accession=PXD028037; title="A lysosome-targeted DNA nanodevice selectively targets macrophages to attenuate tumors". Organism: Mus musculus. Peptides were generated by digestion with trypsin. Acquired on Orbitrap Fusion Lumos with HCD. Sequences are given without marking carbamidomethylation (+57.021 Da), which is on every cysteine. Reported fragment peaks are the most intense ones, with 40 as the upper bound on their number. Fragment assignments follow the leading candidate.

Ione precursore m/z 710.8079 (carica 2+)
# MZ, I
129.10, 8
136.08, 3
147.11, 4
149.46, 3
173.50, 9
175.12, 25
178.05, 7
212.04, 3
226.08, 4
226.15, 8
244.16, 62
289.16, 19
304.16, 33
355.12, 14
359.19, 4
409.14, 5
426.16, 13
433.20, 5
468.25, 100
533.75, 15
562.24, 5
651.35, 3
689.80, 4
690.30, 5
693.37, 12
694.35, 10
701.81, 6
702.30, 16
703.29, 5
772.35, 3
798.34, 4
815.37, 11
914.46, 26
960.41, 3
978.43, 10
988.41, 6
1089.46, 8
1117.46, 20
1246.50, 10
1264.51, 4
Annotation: 136.08 [immonium Y] | 175.12 [y1] | 226.08 [b2] | 304.16 [y2] | 355.12 [b3] | 409.14 [b4-NH3] | 426.16 [b4] | 433.20 [y3] | 533.75 [y8++] | 562.24 [y4] | 815.37 [y6-NH3] | 960.41 [a8] | 978.43 [y7-NH3] | 988.41 [b8] | 1089.46 [a9] | 1117.46 [b9] | 1246.50 [b10]
Suggested sequence: [Gln->pyro-Glu]-QNEAYNREEER, 99%
Modifications: cyclisation to pyroglutamate on the N-terminus; Mass error: -0.2 ppm; Share of listed intensity explained: 37%; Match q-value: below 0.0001; Protein match: Receptor-interacting serine/threonine-protein kinase 1 (Ripk1, Q60855); Location: 400-410; Order not shown by the fragments: Q1-N2, Y5-R7